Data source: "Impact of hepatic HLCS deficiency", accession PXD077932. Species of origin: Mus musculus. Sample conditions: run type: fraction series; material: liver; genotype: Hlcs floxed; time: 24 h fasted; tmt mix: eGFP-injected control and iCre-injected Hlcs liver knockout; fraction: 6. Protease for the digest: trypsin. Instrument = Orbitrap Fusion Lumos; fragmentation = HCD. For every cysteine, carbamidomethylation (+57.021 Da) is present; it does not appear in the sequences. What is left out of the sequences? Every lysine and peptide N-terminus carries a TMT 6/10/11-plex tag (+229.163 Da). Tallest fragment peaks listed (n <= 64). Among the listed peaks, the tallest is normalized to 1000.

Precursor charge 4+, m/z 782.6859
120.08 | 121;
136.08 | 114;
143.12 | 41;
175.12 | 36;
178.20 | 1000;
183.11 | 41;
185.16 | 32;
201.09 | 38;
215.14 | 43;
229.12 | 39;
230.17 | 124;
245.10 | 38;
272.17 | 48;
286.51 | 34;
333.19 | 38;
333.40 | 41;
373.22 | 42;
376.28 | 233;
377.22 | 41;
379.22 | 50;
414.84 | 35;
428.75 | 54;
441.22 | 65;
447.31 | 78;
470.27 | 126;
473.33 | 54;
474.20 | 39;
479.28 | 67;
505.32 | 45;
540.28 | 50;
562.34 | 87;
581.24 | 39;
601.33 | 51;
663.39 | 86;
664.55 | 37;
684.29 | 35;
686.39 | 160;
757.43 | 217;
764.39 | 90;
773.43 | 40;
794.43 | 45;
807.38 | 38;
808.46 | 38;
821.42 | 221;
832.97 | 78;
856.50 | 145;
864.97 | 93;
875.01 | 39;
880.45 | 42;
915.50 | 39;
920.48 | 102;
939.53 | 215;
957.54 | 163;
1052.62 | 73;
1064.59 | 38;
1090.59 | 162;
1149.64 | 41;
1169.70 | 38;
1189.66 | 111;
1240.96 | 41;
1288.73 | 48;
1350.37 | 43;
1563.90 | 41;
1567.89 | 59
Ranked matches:
- EVVEAVTIVETPPM[Oxidation]VVVGIVGYVETPR (99%)
PTMs: oxidation on M14
Precursor mass error: +1.8 ppm
Share of listed intensity explained: 45%
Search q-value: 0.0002
Stretches of unproven order: E1-E4, I8-V9, P12-V15, G18-I19, V23-E24
Marked peaks:
  136.08 Y immonium
  175.12 y1
  230.17 cleaved tag
  272.17 y2
  373.22 y3
  441.22 int PPM[Oxidation]V
  540.28 int PPM[Oxidation]VV
  601.33 y5
  686.39 b4
  757.43 b5
  764.39 y6
  821.42 y7
  832.97 y16-64^2
  856.50 b6
  864.97 y16^2
  915.50 y17^2
  920.48 y8
  939.53 b7-18
  957.54 b7
  1052.62 b8-18
  1090.59 y10
  1169.70 b9
  1189.66 y11
  1288.73 y12
  1567.89 y15-64